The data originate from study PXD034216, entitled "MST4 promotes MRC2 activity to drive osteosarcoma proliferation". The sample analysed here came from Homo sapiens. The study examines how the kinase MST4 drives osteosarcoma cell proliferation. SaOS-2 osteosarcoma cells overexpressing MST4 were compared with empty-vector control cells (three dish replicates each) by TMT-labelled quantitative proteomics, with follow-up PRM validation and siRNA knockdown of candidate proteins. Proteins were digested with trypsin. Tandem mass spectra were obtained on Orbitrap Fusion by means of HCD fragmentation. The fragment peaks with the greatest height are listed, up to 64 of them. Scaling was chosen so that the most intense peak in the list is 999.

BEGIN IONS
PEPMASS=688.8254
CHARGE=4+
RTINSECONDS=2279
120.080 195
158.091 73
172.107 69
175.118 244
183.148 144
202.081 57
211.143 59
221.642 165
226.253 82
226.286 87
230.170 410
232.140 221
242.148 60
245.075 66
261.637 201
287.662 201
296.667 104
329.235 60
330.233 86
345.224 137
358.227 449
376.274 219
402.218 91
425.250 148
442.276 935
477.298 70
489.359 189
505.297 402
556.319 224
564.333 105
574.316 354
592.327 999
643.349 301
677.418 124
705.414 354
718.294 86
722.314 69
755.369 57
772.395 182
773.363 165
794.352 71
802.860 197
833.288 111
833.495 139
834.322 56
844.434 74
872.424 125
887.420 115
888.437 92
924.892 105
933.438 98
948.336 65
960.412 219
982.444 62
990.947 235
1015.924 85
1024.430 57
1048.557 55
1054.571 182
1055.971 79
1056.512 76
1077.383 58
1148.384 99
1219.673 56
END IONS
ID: [TMT6plex]-QFSIQAEDERESTDDESNPLGR [secure]
PTMs: a TMT 6/10/11-plex tag on the N-terminus
Molecular formula: C110[13C]4H179N32[15N]O46
Calculated mass: 2751.2786 Da
Share of listed intensity explained: 74%
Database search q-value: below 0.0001
Protein: E3 ubiquitin-protein ligase TRIP12 (TRIP12, Q14669)
Protein's organism: Homo sapiens
Measured neutral mass: 2751.272 Da
Stretches of unproven order: E7-D8, E9-D14
Peak assignments:
immonium F: 120.080
y1-NH3: 158.091
y1: 175.118
internal PL-CO: 183.148
internal SN: 202.081
internal PL: 211.143
y4(2+): 221.642
intact tag: 230.170
y2: 232.140
internal IQ: 242.148
internal ED: 245.075
a1: 330.233
y3: 345.224
b1: 358.227
y4-NH3: 425.250
y4: 442.276
a2: 477.298
b2: 505.297
y5: 556.319
a3: 564.333
b3-H2O: 574.316
b3: 592.327
y6: 643.349
a4: 677.418
b4: 705.414
y7-NH3: 755.369
y7: 772.395
b11-NH3(2+): 773.363
y14-NH3(2+): 794.352
y14(2+): 802.860
y8: 887.420
y16(2+): 924.892
b14(2+): 933.438
y17(2+): 960.412
b15-NH3(2+): 982.444
b15(2+): 990.947
y18-NH3(2+): 1015.924